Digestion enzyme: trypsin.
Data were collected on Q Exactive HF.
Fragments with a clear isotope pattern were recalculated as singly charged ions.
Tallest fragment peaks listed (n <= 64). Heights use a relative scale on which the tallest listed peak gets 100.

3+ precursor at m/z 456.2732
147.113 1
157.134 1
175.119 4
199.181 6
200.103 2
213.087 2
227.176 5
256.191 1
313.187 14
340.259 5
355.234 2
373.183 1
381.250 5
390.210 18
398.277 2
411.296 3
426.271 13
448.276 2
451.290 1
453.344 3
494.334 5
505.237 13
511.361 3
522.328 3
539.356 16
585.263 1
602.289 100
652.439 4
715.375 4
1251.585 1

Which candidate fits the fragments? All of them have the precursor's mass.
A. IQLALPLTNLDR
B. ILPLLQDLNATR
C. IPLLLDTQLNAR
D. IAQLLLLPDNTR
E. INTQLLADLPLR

D
Ion matches (b and y): 4 for A, 2 for B, 1 for C, 9 for D and 1 for E.

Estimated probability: 0.99
Explained peaks: [(175.119, "y1"), (390.210, "y3"), (505.237, "y4"), (602.289, "y5"), (715.375, "y6"), (313.187, "b3"), (426.271, "b4"), (539.356, "b5"), (652.439, "b6"), (373.183, "y3-NH3"), (585.263, "y5-NH3"), (522.328, "b5-NH3"), (157.134, "a2"), (398.277, "a4"), (511.361, "a5"), (199.181, "LL-CO internal"), (200.103, "AQ internal"), (213.087, "PD internal"), (227.176, "LL internal"), (340.259, "LLL internal"), (355.234, "QLL internal"), (453.344, "LLLL internal")]